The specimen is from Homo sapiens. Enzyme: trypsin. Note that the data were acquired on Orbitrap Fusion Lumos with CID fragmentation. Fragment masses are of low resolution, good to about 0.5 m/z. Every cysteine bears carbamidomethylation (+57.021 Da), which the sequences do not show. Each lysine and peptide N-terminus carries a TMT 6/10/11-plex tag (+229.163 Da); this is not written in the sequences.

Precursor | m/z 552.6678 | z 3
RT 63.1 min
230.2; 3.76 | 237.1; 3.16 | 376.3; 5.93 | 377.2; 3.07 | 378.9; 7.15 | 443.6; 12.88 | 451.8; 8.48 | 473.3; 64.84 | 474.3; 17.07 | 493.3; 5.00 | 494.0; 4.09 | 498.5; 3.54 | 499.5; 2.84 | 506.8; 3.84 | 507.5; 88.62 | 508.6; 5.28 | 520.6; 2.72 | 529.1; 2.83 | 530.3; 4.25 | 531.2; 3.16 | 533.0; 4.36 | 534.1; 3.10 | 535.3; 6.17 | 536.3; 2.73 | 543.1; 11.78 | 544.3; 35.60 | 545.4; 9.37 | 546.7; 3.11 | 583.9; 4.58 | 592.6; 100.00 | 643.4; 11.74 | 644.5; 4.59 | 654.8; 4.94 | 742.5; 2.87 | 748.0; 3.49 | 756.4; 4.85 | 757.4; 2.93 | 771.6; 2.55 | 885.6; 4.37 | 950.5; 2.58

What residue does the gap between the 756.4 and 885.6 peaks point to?
The spacing of 129.2 matches glutamate (E), whose residue mass is 129.0.

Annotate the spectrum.
237.1  y2++
376.3  y1+
378.9  b4++
443.6  b5++
473.3  y2+
474.3  y2+ isotope
507.5  y7++ or b6++
530.3  b2+
544.3  y3+
545.4  y3+ isotope
592.6  b8++
643.4  y4+ or b3+
756.4  b4+
757.4  b4+ isotope
771.6  y5+
885.6  b5+

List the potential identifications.
YHLLEQVAPK
Estimated confidence: 0.99